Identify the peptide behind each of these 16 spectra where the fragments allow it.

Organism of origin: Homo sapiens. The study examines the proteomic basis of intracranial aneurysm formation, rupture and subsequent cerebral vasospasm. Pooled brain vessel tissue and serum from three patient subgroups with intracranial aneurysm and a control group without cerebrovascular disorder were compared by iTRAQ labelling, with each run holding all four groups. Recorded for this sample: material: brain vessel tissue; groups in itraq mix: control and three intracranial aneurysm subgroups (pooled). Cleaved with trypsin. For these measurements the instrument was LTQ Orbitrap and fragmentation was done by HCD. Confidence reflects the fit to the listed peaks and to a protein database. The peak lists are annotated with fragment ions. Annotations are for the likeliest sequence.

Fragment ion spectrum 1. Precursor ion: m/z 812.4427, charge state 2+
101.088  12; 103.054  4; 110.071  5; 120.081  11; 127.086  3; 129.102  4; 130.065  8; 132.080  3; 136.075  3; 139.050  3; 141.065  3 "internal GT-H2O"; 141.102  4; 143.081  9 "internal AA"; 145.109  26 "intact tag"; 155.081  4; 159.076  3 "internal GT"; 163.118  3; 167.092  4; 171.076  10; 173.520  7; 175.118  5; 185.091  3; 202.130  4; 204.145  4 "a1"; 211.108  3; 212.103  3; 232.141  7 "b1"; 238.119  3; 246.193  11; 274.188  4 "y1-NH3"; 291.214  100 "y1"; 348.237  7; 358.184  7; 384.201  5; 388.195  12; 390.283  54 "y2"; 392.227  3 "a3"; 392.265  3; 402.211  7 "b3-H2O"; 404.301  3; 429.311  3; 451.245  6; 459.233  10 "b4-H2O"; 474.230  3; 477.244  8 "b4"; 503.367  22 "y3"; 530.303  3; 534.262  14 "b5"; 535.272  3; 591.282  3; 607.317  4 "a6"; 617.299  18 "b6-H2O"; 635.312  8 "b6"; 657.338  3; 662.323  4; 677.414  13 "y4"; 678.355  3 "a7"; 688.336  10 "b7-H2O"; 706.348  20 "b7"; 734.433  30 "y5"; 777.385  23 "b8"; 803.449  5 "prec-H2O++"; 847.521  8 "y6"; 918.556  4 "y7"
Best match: [+144.1021]-STSGGTAALGC[+71.0371]LVK[+144.1021] (strong, 90%)

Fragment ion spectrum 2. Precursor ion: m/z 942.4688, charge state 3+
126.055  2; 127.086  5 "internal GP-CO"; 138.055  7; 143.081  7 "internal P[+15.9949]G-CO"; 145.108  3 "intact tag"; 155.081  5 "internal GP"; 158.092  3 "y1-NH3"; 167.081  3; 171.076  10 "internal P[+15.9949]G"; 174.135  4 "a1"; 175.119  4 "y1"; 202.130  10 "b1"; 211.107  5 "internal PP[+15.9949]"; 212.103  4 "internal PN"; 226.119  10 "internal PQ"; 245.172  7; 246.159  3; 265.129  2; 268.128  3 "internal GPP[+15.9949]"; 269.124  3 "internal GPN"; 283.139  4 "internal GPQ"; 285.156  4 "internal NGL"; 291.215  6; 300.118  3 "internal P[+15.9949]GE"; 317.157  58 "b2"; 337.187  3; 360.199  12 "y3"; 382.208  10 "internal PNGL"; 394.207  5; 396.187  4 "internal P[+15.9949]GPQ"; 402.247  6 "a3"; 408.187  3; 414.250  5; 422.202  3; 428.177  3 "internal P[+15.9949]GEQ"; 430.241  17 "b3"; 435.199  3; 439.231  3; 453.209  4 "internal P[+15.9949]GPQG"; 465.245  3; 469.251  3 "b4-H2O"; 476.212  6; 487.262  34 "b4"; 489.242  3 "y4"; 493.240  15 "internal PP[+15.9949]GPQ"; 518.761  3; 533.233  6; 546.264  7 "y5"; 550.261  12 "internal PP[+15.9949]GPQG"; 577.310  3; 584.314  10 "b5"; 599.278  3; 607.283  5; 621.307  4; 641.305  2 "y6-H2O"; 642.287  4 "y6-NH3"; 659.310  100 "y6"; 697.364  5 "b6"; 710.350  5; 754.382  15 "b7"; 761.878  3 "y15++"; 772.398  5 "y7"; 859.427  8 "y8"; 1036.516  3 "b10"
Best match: [+144.1021]-GDIGPP[+15.9949]GPQGPP[+15.9949]GPQGPNGLSIP[+15.9949]GEQGR (moderate, 65%)

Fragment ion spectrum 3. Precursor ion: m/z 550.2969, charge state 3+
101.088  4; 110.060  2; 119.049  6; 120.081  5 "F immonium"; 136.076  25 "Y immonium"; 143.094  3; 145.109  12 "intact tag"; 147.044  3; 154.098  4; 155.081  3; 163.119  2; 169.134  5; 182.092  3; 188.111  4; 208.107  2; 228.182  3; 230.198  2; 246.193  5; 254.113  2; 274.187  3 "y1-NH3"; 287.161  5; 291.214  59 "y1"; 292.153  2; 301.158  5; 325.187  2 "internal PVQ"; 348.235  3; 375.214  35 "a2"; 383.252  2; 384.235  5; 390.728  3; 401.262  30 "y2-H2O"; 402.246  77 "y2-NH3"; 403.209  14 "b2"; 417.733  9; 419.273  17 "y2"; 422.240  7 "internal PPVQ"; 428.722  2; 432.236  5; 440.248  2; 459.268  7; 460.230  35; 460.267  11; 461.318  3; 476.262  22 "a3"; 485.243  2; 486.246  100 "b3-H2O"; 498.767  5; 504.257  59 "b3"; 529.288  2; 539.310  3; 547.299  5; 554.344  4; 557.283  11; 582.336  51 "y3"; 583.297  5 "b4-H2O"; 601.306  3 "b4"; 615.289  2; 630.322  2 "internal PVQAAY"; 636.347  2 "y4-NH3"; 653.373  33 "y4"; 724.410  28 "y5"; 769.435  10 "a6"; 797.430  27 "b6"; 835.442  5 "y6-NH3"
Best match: [+144.1021]-E[-18.0106]FTPPVQAAYQK[+144.1021] (strong, 85%)

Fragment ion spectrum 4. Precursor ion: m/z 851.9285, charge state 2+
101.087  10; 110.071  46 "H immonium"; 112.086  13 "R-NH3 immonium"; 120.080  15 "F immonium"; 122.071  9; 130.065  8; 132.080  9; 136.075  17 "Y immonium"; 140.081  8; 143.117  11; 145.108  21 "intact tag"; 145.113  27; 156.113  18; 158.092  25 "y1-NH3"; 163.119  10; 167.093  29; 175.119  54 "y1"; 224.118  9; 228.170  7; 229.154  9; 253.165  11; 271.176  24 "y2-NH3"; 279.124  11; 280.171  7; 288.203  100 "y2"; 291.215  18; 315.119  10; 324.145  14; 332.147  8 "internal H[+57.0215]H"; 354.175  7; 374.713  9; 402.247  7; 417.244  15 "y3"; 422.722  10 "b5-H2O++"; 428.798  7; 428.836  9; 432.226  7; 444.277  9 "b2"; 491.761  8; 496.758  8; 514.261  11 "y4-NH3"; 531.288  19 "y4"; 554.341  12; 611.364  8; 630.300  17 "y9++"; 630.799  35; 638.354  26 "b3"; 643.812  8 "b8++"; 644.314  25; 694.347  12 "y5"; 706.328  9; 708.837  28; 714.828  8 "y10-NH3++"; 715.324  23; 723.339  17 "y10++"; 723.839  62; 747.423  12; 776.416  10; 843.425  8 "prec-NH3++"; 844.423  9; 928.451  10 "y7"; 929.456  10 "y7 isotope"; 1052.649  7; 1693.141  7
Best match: [+144.1021]-IWH[+57.0215]HSFYNELR (moderate, 75%)

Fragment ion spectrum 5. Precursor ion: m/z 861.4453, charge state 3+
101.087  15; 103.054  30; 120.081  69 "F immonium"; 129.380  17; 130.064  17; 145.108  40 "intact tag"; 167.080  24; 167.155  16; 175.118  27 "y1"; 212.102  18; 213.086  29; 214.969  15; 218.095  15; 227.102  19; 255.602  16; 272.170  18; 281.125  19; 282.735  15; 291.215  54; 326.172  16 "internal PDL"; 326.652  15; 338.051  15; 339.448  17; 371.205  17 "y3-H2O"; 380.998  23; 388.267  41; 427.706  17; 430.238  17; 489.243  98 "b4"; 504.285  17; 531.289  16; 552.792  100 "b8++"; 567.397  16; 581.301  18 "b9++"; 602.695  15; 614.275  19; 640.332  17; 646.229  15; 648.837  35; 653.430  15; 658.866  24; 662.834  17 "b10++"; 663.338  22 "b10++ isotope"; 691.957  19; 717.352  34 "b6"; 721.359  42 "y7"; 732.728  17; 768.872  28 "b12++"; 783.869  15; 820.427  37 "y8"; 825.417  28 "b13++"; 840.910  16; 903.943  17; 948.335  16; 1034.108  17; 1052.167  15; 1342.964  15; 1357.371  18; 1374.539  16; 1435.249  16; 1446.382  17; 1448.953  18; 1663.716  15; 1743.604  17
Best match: [+144.1021]-GATDIDK[+144.1021]N[+0.9840]GYPDLIVGAFGVDR (strong, 90%)

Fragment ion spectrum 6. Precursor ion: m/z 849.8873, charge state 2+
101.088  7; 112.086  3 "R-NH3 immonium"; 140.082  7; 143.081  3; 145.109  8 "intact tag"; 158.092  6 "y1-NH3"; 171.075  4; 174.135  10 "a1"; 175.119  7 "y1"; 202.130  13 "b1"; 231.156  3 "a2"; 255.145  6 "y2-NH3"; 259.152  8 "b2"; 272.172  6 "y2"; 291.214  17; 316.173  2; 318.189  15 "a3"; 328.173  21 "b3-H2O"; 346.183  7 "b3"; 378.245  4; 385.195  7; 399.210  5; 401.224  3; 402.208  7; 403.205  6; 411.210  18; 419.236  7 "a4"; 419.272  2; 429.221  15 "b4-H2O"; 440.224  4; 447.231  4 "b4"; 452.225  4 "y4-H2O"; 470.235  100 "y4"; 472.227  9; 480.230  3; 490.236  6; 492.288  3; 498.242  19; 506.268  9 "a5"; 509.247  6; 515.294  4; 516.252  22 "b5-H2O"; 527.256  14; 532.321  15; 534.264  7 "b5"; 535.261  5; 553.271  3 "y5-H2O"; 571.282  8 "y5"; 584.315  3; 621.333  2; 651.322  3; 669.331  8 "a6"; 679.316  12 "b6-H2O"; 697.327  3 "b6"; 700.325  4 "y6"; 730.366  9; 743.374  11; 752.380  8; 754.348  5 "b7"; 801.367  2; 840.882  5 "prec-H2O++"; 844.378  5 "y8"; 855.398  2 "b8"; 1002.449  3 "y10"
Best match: [+144.1021]-GGSTSYGTGSETE[-18.0106]SPR (weak, 55%) / [+144.1021]-GGSTSYGTGSETES[-18.0106]PR (very weak, 30%) / [+144.1021]-GGSTSYGTGSET[-18.0106]ESPR (very weak, 5%)
Localization is not certain.

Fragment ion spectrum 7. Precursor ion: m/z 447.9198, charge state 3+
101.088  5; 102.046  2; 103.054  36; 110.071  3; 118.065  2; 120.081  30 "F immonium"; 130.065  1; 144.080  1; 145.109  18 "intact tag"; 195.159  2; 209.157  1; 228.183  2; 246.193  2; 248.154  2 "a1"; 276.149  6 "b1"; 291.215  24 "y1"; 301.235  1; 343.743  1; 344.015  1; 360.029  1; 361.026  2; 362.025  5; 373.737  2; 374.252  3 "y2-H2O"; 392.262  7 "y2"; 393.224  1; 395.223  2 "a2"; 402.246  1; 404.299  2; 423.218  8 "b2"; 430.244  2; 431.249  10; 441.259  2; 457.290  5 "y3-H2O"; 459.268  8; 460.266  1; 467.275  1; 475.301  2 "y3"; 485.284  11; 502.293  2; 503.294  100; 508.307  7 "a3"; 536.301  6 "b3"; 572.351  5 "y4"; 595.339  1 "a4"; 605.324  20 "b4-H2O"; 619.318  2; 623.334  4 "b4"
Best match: [+144.1021]-MFLSFPT[-18.0106]TK[+144.1021] (moderate, 80%) / [+144.1021]-MFLSFPTT[-18.0106]K[+144.1021] (very weak, 5%)
Localization is not certain.

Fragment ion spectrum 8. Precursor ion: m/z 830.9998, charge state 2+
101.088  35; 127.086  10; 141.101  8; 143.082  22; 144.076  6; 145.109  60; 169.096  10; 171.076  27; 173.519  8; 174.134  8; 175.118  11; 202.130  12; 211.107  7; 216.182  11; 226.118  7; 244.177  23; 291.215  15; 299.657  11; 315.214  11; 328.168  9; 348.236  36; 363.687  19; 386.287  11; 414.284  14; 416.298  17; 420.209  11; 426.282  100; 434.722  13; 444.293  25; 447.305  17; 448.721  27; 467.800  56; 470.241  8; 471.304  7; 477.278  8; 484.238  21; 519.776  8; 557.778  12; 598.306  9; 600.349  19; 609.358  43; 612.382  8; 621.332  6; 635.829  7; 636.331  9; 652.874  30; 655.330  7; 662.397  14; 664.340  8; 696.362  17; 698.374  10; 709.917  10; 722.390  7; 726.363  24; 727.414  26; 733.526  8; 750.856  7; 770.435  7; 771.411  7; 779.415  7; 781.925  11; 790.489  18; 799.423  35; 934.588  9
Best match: none found

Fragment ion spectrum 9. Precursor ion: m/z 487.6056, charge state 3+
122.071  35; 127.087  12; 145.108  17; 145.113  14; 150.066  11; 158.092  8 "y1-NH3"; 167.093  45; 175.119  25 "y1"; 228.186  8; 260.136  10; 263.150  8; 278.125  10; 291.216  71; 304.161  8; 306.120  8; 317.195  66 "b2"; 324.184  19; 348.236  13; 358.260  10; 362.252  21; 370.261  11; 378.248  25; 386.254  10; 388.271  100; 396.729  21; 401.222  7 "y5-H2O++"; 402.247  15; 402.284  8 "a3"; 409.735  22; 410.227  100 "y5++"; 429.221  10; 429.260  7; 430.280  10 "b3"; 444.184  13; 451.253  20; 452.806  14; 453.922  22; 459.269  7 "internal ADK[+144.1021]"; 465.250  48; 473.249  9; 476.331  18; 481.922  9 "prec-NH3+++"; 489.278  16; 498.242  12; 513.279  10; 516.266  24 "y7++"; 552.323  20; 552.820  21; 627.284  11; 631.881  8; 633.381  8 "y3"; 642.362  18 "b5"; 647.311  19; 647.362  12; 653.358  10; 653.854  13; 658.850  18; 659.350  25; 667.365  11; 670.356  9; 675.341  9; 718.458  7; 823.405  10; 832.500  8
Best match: [+144.1021]-ATLPDADK[+144.1021]E[+57.0215]R (very weak, 30%)

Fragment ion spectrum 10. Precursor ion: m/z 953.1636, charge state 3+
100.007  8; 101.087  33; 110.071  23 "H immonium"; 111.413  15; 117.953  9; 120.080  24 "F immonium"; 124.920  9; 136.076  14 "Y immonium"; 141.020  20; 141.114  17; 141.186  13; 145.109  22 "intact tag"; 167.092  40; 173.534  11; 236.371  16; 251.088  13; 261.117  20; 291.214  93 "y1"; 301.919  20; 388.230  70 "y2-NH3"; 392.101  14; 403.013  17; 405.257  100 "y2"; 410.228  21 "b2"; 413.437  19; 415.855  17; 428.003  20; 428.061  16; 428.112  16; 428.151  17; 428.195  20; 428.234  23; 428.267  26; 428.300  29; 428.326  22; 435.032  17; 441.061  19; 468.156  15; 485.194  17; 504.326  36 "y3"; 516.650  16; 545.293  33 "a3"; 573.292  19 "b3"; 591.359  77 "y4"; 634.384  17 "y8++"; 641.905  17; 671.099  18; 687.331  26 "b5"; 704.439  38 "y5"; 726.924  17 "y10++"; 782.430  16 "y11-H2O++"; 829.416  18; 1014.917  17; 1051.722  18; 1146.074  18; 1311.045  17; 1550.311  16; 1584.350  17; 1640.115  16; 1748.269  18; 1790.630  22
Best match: [+144.1021]-AH[+57.0215]YGGFTVQNEANK[+144.1021]YQISVNK[+144.1021] (moderate, 75%)

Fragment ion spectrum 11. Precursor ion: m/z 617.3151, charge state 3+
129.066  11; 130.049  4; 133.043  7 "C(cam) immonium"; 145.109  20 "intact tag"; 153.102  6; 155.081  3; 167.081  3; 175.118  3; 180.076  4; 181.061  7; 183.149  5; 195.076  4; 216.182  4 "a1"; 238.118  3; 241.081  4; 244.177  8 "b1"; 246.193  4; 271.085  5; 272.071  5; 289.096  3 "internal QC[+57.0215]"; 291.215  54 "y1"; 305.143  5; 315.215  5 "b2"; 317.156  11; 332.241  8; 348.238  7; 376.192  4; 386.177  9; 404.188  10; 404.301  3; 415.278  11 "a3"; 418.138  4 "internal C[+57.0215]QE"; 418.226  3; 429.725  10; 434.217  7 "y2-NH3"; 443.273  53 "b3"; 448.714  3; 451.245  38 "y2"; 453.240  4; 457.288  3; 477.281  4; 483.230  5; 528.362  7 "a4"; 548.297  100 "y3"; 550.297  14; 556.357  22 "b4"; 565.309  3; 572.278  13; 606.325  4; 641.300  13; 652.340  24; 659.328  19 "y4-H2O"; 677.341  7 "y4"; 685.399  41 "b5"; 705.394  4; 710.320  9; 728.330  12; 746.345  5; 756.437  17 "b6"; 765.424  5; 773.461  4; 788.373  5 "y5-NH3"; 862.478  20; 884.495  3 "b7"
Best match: [+144.1021]-VAQLEAQC[+57.0215]QEPC[+57.0215]K[+144.1021] selected as M+1 (very strong, 99%)

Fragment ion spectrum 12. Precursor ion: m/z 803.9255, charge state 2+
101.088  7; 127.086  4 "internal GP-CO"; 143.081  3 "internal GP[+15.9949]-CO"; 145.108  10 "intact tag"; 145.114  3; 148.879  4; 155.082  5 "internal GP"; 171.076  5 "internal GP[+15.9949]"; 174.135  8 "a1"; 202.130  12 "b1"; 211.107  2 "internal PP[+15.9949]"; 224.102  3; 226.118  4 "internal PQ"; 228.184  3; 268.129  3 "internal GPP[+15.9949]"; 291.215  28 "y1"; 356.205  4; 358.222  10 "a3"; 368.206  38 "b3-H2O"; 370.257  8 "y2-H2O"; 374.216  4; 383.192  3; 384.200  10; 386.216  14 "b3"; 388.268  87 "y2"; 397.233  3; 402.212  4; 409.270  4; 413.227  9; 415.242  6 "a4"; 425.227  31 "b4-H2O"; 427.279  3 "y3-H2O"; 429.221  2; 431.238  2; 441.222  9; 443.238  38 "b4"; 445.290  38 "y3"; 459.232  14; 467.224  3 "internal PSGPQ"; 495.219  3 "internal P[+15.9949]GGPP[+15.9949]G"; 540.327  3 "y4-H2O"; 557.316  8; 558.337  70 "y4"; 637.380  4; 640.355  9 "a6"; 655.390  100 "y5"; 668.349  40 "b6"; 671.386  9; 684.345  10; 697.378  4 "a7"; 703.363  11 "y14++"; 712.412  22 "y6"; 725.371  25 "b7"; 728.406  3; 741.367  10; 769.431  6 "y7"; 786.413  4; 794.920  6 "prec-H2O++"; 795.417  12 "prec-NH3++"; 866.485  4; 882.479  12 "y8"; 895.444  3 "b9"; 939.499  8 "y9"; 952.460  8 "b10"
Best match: [+144.1021]-GPSGPQGP[+15.9949]GGPP[+15.9949]GPK[+144.1021] (moderate, 75%)

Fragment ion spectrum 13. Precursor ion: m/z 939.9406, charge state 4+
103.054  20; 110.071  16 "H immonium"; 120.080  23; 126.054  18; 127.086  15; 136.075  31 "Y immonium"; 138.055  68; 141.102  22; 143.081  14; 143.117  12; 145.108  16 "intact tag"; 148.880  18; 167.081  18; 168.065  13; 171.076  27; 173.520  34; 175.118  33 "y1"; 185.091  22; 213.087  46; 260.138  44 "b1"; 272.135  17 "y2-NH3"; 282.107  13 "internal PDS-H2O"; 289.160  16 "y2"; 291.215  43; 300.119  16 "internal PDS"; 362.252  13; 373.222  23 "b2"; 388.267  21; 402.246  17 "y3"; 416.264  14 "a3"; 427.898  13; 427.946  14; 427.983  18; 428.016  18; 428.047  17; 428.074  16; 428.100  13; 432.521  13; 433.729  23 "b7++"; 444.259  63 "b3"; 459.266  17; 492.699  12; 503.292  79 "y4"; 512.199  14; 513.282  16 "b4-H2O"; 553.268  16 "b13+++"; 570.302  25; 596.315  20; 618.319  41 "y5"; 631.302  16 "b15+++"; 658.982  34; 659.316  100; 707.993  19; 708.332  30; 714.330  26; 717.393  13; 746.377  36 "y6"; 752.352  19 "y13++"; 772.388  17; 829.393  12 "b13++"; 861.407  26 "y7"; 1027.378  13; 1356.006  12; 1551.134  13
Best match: [+144.1021]-DIASTPHELYRN[+0.9840]DYATM[+15.9949]LPDSTEIDQDTINR selected as M+1 (strong, 85%)

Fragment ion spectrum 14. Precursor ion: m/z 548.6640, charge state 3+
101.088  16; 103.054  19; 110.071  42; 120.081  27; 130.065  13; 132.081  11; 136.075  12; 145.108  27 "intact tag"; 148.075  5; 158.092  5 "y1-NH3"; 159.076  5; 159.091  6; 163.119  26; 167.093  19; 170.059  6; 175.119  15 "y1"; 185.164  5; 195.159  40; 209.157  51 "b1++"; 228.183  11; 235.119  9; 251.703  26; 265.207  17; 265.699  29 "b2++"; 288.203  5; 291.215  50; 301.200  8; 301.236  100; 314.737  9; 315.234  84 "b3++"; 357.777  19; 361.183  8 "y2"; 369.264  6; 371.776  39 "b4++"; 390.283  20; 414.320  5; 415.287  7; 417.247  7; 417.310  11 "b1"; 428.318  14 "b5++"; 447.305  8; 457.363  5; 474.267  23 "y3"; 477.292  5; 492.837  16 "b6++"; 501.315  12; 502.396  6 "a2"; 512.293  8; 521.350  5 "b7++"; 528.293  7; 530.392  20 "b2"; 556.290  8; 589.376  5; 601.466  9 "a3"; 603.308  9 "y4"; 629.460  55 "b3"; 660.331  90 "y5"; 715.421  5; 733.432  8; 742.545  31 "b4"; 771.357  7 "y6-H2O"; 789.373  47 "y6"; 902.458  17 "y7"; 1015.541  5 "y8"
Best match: [+144.1021]-K[+144.1021]LVILEGELE[+57.0215]R (moderate, 70%)

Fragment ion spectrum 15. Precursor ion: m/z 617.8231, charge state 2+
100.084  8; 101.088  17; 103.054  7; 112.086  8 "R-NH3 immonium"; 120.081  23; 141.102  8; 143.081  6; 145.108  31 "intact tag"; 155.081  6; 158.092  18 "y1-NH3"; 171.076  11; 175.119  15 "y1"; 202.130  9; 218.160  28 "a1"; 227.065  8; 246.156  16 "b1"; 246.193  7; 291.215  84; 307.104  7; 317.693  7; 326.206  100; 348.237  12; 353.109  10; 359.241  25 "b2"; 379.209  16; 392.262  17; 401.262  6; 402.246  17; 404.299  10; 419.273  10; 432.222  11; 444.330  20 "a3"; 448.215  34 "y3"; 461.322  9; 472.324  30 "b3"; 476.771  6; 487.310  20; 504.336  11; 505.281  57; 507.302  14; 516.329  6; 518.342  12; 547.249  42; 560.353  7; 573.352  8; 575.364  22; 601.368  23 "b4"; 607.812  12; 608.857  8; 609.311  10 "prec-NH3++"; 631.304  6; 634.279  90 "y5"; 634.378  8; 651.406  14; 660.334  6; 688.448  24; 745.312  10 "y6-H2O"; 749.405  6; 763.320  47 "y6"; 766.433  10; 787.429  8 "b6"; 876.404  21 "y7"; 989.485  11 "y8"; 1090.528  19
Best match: [+144.1021]-TLLEGEE[+57.0215]SR (moderate, 70%)

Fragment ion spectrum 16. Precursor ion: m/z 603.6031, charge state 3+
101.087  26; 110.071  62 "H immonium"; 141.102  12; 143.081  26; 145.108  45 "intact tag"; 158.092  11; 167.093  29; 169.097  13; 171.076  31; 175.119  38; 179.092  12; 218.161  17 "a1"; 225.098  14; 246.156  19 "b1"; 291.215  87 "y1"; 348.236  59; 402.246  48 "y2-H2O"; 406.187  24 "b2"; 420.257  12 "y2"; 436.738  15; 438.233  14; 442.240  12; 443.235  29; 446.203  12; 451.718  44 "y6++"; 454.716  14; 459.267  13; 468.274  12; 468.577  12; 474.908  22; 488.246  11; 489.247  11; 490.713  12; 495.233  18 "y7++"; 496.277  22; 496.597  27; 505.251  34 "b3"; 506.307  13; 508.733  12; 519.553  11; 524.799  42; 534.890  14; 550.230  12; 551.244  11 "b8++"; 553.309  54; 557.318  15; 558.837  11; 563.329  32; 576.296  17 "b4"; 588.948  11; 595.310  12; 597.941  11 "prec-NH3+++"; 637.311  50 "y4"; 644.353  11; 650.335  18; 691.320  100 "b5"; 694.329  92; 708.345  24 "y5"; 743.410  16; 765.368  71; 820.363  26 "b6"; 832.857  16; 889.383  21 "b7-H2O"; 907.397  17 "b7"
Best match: [+144.1021]-TC[+57.0215]VADESH[+57.0215]AGC[+57.0215]EK[+144.1021] (very weak, 30%) / [+144.1021]-TC[+57.0215]VADESHAGC[+57.0215]E[+57.0215]K[+144.1021] (very weak, 10%)
Localization is not certain.